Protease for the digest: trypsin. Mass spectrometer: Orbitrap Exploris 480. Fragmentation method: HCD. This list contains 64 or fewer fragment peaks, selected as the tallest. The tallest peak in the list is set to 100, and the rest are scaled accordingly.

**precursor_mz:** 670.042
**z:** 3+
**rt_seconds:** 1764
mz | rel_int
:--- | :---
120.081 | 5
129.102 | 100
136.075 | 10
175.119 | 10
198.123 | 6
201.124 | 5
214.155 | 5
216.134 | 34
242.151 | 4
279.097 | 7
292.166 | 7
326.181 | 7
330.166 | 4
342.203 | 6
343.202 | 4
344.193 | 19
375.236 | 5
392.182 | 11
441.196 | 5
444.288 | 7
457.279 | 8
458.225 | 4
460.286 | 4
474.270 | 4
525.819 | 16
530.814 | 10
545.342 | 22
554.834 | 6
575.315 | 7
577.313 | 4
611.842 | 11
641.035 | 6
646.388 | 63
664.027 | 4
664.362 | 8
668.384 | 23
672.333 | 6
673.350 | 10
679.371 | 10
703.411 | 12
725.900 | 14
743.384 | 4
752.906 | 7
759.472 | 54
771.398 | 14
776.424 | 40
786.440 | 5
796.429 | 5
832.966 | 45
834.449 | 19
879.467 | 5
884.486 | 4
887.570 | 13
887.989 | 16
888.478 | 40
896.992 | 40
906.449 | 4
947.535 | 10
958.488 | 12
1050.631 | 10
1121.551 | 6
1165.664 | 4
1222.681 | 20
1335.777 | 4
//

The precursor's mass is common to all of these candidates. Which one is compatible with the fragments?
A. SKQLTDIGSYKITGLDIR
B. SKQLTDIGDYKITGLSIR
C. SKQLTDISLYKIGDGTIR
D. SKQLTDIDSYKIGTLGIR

Option B: SKQLTDIGDYKITGLSIR. b and y ions with a match: 15 for A, 25 for B, 15 for C and 14 for D.

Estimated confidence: high
Marked peaks: Imm-Y at 136.08 | y1 at 175.12 | b2-H2O at 198.12 | int LS at 201.12 | int QL-CO at 214.16 | b2 at 216.13 | int QL at 242.15 | int DY at 279.10 | int YK at 292.17 | b3-H2O at 326.18 | int LTD at 330.17 | b3 at 344.19 | y3 at 375.24 | y8 2+ at 444.29 | b4 at 457.28 | int QLTD at 458.23 | y9 2+ at 525.82 | y5 at 545.34 | y11 2+ at 611.84 | y17 3+ at 641.04 | y6 at 646.39 | p-NH3 3+ at 664.36 | y12 2+ at 668.38 | b6 at 673.35 | y13 2+ at 725.90 | y7 at 759.47 | y14 2+ at 776.42 | b7 at 786.44 | y15 2+ at 832.97 | y8 at 887.57 | y16-H2O 2+ at 887.99 | y16-NH3 2+ at 888.48 | y16 2+ at 896.99 | b9 at 958.49 | y9 at 1050.63 | b10 at 1121.55 | y10 at 1165.66 | y11 at 1222.68 | y12 at 1335.78